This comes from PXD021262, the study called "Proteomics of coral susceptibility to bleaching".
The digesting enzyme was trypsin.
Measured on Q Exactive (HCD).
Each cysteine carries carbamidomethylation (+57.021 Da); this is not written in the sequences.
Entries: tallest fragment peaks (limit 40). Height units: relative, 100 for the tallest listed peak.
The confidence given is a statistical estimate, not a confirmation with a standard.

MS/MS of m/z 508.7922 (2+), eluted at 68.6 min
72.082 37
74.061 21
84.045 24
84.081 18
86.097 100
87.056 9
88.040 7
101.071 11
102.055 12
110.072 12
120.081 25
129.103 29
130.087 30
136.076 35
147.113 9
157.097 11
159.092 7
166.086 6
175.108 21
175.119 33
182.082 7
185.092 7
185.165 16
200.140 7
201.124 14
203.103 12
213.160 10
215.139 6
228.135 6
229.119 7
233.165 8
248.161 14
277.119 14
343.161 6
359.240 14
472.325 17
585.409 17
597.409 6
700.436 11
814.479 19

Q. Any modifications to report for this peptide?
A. No.

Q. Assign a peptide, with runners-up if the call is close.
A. TTNDLLALR
Estimated confidence: 0.99

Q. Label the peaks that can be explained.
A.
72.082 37 unassigned
74.061 21 a1+
84.045 24 unassigned
84.081 18 unassigned
86.097 100 imm L/I
87.056 9 imm N
88.040 7 imm D
101.071 11 unassigned
102.055 12 unassigned
110.072 12 unassigned
120.081 25 unassigned
129.103 29 unassigned
130.087 30 unassigned
136.076 35 unassigned
147.113 9 unassigned
157.097 11 unassigned
159.092 7 unassigned
166.086 6 unassigned
175.108 21 a2+
175.119 33 y1+
182.082 7 unassigned
185.092 7 b2-H2O+
185.165 16 unassigned
200.140 7 unassigned
201.124 14 internal DL-CO
203.103 12 b2+
213.160 10 unassigned
215.139 6 unassigned
228.135 6 unassigned
229.119 7 internal DL
233.165 8 unassigned
248.161 14 unassigned
277.119 14 unassigned
343.161 6 internal NDL
359.240 14 y3+
472.325 17 y4+
585.409 17 y5+
597.409 6 unassigned
700.436 11 y6+
814.479 19 y7+

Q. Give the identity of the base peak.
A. m/z 86.097 is due to imm L/I, that is, the immonium ion of leucine or isoleucine.

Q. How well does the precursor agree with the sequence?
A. Computed m/z 508.7904, giving +3.6 ppm error.

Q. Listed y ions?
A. y1, y3, y4, y5, y6 and y7.